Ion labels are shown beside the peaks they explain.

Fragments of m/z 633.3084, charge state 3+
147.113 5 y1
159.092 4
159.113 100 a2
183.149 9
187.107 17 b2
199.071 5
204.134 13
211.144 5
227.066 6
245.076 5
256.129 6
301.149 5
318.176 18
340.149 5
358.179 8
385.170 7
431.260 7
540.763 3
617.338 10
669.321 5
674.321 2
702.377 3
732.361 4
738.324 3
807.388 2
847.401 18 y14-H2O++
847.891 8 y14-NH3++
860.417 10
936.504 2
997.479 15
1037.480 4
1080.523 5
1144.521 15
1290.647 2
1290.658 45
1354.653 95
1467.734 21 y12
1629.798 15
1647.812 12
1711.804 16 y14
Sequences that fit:
  SVDERRDSQMVVDSFK (60%)
  other (40%)
Observed mass: 1896.903 Da

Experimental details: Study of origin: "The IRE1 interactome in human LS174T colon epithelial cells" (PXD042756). Organism: Homo sapiens. Conditions of this sample: strain: LS174T; material: colon epithelial cell line. Cleaved with trypsin. The data come from Q Exactive. Note that fragments of known charge are reported as if singly charged.